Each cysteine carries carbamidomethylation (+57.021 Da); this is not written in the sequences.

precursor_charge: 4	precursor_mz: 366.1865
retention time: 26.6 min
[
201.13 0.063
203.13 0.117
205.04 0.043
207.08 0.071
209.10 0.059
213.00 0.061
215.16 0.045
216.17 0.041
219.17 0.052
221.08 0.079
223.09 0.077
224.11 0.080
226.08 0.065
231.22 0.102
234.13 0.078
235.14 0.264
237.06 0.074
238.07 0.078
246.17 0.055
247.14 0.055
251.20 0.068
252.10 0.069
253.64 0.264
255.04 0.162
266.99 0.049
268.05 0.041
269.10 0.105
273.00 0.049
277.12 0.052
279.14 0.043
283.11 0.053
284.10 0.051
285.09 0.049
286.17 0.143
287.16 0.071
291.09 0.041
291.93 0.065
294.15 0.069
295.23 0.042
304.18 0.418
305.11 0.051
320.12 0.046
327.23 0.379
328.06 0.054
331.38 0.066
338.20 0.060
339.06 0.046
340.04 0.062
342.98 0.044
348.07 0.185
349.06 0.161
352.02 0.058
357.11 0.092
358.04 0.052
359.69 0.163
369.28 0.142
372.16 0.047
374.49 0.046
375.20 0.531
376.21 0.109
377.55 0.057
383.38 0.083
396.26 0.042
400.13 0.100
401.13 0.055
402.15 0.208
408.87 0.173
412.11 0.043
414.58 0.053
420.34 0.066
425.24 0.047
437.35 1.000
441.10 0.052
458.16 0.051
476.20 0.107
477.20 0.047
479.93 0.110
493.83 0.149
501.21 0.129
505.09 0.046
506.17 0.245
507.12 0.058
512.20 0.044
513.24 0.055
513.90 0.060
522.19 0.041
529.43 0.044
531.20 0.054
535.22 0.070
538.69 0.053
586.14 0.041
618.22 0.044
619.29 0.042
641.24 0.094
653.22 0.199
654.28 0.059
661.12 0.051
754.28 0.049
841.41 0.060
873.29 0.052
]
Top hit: GYFHRPDLTAER
Confidence: 0.99
Formula: C65H96N20O19
Calculated monoisotopic mass: 1460.7161 Da
Mass error: +0.6 ppm
Cleavages seen: 5 of 11
Protein match: Dimodular nonribosomal peptide synthase (dhbF, P45745)
Residues: 809-820
Species: Bacillus subtilis
Marked peaks: 203.13 -> b2-H2O | 221.08 -> b2 | 304.18 -> y2 | 357.11 -> y3-H2O | 375.20 -> y3 | 376.21 -> y3 M+1 | 437.35 -> b7++ | 476.20 -> y4 | 477.20 -> y4 M+1 | 493.83 -> b8++

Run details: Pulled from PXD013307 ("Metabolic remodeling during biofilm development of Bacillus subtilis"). Species of origin: Bacillus subtilis subsp. subtilis NCIB 3610 = ATCC 6051 = DSM 10. Recorded for this sample: strain: NCIB 3610; material: pellicle biofilm cells; time: 28 h. The proteins were cleaved with trypsin. Spectra were acquired by HCD fragmentation. Fragment m/z values are accurate only to about 0.5.